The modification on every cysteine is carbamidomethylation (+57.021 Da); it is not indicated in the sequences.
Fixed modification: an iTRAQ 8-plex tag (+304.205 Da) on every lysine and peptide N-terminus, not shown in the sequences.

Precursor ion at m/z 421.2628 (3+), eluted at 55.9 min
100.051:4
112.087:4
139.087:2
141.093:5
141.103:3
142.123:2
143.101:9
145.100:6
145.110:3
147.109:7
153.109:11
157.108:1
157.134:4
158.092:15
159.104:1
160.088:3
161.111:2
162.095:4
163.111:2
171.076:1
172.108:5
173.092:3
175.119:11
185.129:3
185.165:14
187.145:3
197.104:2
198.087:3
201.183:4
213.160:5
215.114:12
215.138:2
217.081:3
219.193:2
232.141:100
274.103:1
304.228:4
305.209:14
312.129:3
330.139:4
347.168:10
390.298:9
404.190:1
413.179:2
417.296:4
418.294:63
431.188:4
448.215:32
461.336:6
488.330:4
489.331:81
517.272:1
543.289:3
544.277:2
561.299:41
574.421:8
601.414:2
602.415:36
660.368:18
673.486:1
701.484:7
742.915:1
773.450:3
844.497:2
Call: IALVITDGR
Probability correct: 99%
PTMs: only the fixed ones; Molecular formula: C49[13C]7H100N15[15N]O16; Intensity explained: 81%; Bond coverage: 8 of 8; Protein match: Collagen alpha-1(VI) chain (COL6A1, P12109); Protein positions: 723-731; Precursor neutral mass: 1260.767 Da; Order not shown by the fragments: none
Fragment ions: Imm-R-NH3 at 112.087; y1-H2O at 157.108; internal AL-CO at 157.134; y1-NH3 at 158.092; y1 at 175.119; internal AL at 185.129; internal LV-CO at 185.165; internal IT-CO at 187.145; internal LV at 213.160; y2-NH3 at 215.114; internal IT at 215.138; internal TD at 217.081; y2 at 232.141; internal TDG at 274.103; y3-NH3 at 330.139; y3 at 347.168; a1 at 390.298; b1 at 418.294; y4-NH3 at 431.188; y4 at 448.215; a2 at 461.336; b2 at 489.331; y5-H2O at 543.289; y5-NH3 at 544.277; y5 at 561.299; a3 at 574.421; b3 at 602.415; y6 at 660.368; b4 at 701.484; y7 at 773.450; y8 at 844.497

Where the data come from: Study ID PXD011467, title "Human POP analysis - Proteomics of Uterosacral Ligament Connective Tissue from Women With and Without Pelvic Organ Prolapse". organism=Homo sapiens. The study looks for proteins that differ in uterosacral ligament connective tissue between women with pelvic organ prolapse and control women. Tissue from four prolapse patients and four controls was labelled with iTRAQ, and the labelled samples were pooled and analysed together; candidates were checked by western blot. Sample details: material: uterosacral ligament connective tissue. enzyme=trypsin. Tandem mass spectra were obtained on Q Exactive.